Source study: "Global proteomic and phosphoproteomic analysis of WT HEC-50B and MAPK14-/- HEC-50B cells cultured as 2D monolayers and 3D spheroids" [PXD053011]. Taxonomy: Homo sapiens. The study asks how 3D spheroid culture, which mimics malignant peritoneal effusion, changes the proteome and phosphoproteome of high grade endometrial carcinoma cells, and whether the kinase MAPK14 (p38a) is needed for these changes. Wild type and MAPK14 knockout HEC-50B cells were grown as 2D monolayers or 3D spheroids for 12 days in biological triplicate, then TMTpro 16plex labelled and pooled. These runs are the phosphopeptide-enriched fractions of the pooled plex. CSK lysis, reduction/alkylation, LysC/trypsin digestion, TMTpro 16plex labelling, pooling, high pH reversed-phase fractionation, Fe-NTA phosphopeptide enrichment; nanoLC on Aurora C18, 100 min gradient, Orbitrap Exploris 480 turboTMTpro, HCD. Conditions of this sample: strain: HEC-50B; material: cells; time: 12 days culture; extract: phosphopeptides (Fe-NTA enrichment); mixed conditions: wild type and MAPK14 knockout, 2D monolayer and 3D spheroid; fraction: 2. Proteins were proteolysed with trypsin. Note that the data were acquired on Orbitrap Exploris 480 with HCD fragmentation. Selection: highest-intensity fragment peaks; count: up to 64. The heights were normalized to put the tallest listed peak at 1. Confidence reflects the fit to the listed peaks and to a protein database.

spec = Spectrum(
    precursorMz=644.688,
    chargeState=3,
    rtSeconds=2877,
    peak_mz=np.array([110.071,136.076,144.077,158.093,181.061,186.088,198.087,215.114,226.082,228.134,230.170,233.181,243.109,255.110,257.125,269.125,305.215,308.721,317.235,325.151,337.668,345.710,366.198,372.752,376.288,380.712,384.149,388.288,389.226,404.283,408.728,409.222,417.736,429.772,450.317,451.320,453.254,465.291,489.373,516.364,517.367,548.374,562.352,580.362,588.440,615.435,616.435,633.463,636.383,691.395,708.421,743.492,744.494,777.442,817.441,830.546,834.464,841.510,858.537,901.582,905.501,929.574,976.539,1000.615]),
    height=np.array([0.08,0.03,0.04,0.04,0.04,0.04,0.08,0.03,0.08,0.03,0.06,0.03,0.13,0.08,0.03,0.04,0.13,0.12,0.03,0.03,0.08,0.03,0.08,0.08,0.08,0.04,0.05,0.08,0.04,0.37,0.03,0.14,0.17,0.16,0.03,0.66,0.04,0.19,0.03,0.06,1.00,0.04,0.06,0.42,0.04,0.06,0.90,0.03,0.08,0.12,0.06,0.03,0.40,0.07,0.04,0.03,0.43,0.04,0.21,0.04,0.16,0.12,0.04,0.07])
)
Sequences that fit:
1. (tmtpro)-VLVQNAAGS(ph)QEK(tmtpro) (prob. 0.99)
Chemical formula: C68[13C]14H141N18[15N]4O28P | Theoretical neutral mass: 1931.0374 Da | Matched intensity: 75% | Bond coverage: 10 of 11 | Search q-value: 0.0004 | From protein: Talin-1 (TLN1, Q9Y490) | Organism: Homo sapiens | Stretches of unproven order: G8-S9
Interpreted peaks:
- 158.093: internal NA-CO
- 186.088: internal NA
- 215.114: internal QN-CO
- 228.134: internal VQ
- 243.109: internal QN
- 257.125: internal NAA
- 305.215: whole tag
- 345.710: y3-H2O++
- 376.288: a1
- 389.226: y4-H3PO4++
- 404.283: b1
- 417.736: y5-H3PO4++
- 451.320: y1
- 453.254: y6-H3PO4++
- 489.373: a2
- 517.367: b2
- 562.352: y2-H2O
- 580.362: y2
- 588.440: a3
- 616.435: b3
- 691.395: y3-NH3
- 708.421: y3
- 744.494: b4
- 777.442: y4-H3PO4
- 830.546: a5
- 834.464: y5-H3PO4
- 841.510: b5-NH3
- 858.537: b5
- 901.582: a6
- 905.501: y6-H3PO4
- 929.574: b6
- 976.539: y7-H3PO4
- 1000.615: b7